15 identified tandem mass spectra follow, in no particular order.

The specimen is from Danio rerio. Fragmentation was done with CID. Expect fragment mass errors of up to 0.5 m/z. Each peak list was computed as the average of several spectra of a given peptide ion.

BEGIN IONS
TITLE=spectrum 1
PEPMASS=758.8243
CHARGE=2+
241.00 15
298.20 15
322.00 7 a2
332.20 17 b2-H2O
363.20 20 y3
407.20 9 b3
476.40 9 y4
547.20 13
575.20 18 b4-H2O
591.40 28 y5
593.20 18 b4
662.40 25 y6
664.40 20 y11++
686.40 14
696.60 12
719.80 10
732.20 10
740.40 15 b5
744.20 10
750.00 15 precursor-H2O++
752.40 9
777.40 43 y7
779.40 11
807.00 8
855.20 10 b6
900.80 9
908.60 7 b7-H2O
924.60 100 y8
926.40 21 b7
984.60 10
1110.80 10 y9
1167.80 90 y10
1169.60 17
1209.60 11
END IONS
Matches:
1. (+42.01)-FC(+57.02)GWFDADLSEK [0.99]
Residues the ladder does not order: S10-K12

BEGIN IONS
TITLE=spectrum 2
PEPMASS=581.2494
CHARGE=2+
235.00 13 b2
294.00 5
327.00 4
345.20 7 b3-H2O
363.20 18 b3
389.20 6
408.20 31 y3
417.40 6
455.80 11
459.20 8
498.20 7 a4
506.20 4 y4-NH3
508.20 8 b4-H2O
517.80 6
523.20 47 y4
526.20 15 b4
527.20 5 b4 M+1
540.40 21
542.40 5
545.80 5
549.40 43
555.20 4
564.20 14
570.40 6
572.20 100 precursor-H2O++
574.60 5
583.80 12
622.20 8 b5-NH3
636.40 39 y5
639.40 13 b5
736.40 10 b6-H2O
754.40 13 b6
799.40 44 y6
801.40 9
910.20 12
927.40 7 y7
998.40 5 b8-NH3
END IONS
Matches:
1. M(+15.99)SQYLDNM(+15.99)K [0.99]
Residues the ladder does not order: M1-S2, N7-K9

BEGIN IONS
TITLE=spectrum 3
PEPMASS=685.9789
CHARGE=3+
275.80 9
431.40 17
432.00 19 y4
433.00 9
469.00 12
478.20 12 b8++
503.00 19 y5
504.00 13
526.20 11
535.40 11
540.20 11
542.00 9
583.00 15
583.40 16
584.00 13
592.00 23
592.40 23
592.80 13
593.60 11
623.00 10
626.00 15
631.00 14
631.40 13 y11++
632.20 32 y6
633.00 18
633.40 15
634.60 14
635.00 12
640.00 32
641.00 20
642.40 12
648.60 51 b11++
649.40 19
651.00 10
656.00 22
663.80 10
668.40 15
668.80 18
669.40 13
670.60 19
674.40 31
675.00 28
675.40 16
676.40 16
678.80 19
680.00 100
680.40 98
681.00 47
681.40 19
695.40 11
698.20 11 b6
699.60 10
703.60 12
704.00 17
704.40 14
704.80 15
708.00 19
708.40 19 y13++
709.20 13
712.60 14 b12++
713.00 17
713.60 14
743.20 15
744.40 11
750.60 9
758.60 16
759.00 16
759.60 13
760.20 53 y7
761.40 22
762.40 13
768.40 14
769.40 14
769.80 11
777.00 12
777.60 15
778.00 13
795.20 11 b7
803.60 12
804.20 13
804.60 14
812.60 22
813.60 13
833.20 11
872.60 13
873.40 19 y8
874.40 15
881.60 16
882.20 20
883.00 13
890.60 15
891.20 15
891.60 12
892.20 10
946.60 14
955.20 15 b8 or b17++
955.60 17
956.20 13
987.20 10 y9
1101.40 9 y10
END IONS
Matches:
1. C(+57.02)HELTGPC(+57.02)NNLQEAGVEK [0.99]
Residues the ladder does not order: C1-T5, G15-K18

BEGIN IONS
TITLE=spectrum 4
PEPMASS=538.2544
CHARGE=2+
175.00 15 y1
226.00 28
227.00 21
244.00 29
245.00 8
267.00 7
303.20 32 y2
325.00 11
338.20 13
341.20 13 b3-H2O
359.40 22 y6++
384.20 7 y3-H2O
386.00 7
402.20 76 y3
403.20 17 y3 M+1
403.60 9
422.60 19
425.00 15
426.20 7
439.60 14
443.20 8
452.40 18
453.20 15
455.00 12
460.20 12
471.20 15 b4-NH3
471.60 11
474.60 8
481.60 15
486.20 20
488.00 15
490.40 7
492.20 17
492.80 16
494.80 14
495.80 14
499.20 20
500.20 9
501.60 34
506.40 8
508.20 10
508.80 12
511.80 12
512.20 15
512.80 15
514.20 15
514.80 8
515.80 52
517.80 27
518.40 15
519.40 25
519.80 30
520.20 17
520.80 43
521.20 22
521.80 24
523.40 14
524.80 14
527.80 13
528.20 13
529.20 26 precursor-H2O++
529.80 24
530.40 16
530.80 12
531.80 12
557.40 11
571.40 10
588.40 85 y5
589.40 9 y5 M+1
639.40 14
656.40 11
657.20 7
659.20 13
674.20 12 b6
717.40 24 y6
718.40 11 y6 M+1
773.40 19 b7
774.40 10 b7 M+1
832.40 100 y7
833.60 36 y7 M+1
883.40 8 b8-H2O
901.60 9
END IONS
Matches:
1. DQDESVVQR [0.99]
Residues the ladder does not order: D1-Q2, S5-V6

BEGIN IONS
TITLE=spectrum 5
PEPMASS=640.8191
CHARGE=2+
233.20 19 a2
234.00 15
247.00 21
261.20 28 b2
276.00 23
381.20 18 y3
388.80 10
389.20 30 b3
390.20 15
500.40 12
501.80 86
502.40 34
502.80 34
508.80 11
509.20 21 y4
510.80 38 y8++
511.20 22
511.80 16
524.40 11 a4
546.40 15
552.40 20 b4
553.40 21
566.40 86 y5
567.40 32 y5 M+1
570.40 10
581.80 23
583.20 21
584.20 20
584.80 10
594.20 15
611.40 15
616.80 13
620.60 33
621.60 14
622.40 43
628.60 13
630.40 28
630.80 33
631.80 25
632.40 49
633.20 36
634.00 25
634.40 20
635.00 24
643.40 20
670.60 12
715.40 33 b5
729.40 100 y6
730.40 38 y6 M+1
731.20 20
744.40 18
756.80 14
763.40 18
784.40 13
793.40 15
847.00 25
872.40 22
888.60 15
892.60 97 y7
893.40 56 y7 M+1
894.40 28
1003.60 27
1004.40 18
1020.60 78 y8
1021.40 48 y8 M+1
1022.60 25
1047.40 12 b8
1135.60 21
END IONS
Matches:
1. IFQYYGQFSK [0.99]
Residues the ladder does not order: I1-F2, S9-K10

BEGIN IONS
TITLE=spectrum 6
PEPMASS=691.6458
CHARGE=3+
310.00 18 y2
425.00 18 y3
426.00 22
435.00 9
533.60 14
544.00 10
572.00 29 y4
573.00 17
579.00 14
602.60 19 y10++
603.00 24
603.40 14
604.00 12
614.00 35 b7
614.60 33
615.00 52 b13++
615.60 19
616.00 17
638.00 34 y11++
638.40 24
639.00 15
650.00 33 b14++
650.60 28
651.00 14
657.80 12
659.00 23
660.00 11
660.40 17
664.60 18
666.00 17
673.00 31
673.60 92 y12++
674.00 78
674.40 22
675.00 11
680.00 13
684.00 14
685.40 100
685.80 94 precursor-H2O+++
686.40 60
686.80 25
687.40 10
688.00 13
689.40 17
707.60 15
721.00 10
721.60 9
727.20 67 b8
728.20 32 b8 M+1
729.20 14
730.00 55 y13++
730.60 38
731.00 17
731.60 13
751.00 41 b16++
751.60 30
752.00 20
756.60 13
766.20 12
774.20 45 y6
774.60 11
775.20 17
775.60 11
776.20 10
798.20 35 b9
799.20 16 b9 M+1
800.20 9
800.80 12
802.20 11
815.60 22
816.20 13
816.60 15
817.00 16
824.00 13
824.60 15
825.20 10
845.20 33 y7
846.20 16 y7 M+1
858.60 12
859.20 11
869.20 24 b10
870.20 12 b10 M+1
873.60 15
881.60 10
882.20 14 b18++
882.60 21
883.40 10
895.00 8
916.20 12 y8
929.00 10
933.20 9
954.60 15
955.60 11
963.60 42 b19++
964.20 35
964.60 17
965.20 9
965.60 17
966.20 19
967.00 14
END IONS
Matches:
1. AADVDAALAAC(+57.02)QAADSFDYK [0.99]
Residues the ladder does not order: A1-A7, C11-Q12, D15-S16

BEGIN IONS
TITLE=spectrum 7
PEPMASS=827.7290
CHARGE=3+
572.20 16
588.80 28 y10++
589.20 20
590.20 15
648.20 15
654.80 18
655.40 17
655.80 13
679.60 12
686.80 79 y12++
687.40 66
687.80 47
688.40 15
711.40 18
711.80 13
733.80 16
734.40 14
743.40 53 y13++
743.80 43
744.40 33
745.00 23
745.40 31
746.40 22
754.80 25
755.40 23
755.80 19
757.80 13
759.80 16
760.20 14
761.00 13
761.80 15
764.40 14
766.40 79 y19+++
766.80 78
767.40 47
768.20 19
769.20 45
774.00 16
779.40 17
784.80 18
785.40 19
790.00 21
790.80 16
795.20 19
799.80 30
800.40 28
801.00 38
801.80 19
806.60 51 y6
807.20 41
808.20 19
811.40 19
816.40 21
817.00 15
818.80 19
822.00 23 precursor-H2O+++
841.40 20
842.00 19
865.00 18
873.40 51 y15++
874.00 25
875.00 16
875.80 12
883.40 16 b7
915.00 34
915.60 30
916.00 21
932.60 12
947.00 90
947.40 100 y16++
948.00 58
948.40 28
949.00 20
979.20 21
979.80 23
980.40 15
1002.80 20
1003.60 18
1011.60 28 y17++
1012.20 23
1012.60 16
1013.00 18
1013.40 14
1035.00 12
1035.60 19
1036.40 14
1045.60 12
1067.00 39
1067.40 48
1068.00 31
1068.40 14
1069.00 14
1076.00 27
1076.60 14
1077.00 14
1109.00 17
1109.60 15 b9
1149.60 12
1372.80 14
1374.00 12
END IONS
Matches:
1. LAM(+15.99)QEFM(+15.99)ILPVGAQNFHEAM(+15.99)R [0.99]
Residues the ladder does not order: L1-A2, M3-Q4, P10-V11, G12-N15, F16-R21

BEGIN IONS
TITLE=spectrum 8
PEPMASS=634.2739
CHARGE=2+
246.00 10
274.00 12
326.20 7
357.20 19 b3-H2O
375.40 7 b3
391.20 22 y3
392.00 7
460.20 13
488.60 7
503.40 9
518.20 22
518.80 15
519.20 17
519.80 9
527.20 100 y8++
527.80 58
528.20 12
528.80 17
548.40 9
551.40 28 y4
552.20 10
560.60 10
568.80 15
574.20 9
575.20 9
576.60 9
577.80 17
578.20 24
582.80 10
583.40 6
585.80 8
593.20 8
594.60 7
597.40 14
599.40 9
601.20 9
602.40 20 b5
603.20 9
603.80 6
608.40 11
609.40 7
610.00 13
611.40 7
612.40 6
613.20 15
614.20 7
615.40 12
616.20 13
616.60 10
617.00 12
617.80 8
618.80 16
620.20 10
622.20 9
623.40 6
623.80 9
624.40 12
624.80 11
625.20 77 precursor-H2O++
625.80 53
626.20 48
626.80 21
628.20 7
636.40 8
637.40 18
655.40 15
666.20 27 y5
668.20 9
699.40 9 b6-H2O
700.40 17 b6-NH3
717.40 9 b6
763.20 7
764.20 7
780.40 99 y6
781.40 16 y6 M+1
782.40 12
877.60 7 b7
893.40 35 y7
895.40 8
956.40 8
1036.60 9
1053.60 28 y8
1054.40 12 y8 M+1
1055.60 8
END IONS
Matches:
1. LTC(+57.02)LNDC(+57.02)SER [0.99]
Residues the ladder does not order: L1-T2, S8-R10

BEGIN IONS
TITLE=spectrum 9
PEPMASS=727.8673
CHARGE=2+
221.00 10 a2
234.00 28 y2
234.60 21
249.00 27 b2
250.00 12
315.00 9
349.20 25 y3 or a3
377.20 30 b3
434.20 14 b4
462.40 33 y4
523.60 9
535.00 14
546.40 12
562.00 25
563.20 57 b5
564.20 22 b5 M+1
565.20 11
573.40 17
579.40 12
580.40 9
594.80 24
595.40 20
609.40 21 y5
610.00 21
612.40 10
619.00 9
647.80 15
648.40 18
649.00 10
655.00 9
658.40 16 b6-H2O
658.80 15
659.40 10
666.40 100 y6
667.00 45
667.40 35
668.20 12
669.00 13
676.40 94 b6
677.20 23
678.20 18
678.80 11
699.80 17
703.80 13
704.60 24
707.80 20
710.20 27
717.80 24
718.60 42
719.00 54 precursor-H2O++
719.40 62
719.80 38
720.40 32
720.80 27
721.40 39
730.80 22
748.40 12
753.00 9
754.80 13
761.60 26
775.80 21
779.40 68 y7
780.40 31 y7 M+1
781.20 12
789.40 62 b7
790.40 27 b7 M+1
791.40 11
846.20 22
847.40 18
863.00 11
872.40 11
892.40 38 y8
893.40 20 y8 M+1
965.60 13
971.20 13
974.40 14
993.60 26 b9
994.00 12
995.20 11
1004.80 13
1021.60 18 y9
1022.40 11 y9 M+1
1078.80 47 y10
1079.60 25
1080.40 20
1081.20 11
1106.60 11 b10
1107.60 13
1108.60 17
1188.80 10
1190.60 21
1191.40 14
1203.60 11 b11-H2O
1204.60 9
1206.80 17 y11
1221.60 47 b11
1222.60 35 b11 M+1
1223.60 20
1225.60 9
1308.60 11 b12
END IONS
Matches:
1. Q(-17.03)HQGEILGFLDSK [0.99]
Residues the ladder does not order: Q1-H2

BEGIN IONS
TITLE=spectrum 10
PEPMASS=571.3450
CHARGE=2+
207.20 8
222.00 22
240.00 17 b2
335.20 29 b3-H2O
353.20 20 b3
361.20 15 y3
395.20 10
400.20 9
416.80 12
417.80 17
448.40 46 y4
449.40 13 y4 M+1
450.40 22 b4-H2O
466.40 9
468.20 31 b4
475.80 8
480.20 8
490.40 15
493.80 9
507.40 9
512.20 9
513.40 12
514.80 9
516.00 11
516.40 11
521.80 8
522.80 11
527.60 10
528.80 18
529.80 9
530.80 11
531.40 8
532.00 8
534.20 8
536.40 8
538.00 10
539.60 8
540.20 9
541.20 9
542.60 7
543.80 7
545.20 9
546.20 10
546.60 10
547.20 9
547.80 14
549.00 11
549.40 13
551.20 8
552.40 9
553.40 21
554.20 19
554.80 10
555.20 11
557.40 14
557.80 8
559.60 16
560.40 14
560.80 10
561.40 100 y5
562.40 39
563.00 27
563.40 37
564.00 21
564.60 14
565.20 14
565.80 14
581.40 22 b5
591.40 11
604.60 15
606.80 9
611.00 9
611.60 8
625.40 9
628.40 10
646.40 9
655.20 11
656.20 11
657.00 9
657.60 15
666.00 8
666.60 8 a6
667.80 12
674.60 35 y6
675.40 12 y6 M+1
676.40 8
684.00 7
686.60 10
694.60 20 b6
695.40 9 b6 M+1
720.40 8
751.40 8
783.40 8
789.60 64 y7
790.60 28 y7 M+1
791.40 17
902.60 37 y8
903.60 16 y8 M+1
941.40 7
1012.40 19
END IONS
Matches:
1. Q(-17.03)KIDILSTIK [0.99]
Residues the ladder does not order: Q1-K2, T8-K10

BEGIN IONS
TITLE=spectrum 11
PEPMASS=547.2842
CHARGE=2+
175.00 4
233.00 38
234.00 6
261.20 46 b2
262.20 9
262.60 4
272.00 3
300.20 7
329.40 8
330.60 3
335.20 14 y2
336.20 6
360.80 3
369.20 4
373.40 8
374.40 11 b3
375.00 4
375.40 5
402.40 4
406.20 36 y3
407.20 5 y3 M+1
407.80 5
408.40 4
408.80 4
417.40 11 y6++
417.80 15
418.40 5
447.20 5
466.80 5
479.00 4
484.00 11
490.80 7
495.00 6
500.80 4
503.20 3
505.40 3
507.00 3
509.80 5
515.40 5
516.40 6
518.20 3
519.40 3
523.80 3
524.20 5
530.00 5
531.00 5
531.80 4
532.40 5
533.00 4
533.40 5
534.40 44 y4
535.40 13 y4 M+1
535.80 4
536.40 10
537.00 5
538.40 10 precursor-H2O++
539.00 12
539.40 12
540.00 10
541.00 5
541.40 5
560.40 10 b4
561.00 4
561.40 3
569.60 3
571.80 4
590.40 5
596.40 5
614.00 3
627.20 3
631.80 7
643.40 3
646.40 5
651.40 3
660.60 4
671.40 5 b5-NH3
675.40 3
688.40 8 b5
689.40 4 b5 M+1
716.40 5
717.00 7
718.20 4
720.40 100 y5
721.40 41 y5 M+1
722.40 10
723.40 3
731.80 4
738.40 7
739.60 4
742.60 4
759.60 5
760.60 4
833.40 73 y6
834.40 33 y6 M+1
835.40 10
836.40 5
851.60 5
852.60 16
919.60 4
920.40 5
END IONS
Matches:
1. IFIWQAC(+57.02)R [0.99]
Residues the ladder does not order: I1-F2, C7-R8

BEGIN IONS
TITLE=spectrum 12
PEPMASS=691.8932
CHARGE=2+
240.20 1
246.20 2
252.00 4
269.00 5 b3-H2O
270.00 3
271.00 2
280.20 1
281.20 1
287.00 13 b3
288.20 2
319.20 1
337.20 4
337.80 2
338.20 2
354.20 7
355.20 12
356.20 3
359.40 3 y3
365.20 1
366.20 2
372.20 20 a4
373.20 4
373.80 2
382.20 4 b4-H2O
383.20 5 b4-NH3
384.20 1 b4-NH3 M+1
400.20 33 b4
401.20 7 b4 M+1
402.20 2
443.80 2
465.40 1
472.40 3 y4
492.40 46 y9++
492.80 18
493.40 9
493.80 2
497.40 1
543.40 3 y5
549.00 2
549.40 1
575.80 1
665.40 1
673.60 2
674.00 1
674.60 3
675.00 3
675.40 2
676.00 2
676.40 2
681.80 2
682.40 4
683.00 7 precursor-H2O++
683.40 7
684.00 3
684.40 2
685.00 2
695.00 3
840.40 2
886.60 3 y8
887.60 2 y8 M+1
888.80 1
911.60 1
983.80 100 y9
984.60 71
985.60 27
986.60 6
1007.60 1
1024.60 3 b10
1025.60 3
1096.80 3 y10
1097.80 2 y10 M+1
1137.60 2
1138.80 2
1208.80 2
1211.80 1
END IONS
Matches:
1. GNDLPPVFAIIAR [0.99]
Residues the ladder does not order: G1-D3, P6-F8, I11-R13

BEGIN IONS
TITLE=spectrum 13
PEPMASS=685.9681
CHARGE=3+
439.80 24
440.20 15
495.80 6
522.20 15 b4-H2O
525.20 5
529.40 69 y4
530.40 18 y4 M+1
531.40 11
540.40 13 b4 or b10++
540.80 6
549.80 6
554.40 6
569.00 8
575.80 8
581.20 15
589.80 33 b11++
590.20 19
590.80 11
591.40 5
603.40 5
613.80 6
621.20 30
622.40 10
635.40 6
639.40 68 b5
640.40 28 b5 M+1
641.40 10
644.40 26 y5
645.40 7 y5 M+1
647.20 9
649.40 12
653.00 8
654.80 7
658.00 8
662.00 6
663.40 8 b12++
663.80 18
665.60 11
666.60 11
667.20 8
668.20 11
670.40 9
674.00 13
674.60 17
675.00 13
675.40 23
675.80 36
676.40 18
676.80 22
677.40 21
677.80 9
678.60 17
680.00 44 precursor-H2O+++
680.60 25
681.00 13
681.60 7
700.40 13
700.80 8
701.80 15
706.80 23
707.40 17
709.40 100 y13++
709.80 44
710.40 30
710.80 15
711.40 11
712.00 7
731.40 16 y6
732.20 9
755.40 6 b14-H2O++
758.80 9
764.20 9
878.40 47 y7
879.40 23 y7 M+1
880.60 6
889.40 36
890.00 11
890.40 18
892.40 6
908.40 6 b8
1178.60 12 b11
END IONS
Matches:
1. ESC(+57.02)YVPATNGVFSDPC(+57.02)PR [0.90]
Residues the ladder does not order: E1-V5, P6-T8, N9-V11, P15-R18

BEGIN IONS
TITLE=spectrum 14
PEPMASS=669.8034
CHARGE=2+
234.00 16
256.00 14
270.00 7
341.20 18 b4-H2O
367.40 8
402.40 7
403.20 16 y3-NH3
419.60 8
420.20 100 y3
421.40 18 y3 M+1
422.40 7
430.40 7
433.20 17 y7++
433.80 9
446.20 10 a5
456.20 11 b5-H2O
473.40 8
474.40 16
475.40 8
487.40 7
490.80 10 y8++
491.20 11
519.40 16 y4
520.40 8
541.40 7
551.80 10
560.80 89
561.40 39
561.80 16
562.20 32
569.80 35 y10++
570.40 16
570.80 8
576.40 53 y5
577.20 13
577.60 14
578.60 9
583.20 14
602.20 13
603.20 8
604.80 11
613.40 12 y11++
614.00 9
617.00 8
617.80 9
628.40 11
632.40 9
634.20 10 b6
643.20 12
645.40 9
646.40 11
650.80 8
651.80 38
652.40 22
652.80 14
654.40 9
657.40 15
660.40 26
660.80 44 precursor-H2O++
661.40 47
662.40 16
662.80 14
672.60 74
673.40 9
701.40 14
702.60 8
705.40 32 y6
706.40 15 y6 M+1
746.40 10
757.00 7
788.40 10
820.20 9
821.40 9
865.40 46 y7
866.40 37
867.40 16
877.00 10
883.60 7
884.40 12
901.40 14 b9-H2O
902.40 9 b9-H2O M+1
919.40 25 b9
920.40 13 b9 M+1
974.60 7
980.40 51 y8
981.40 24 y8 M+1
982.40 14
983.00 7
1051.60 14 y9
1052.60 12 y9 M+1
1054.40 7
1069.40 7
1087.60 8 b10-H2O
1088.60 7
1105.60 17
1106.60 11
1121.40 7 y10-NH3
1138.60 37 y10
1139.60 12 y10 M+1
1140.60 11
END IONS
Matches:
1. LSSADC(+57.02)EGVWSK [0.99]
Residues the ladder does not order: W10-K12

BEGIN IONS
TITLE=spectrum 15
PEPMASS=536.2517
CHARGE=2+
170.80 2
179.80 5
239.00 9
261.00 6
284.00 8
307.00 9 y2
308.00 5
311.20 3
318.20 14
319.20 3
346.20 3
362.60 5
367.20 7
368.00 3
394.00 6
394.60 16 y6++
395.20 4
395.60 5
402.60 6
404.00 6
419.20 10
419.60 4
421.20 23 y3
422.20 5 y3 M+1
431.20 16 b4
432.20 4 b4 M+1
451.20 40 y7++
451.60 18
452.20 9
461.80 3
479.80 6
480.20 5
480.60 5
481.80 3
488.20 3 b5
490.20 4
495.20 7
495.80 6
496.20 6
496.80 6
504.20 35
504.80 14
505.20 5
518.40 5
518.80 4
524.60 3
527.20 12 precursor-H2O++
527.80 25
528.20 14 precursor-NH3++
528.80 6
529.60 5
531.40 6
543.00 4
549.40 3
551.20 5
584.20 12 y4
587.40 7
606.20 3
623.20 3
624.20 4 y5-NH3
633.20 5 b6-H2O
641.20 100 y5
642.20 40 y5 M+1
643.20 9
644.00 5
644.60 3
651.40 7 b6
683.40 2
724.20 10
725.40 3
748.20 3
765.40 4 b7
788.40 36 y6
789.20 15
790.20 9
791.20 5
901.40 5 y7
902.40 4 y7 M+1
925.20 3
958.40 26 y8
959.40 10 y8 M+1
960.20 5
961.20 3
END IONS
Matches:
1. IGLM(+15.99)GYNC(+57.02)K [0.99]
Residues the ladder does not order: C8-K9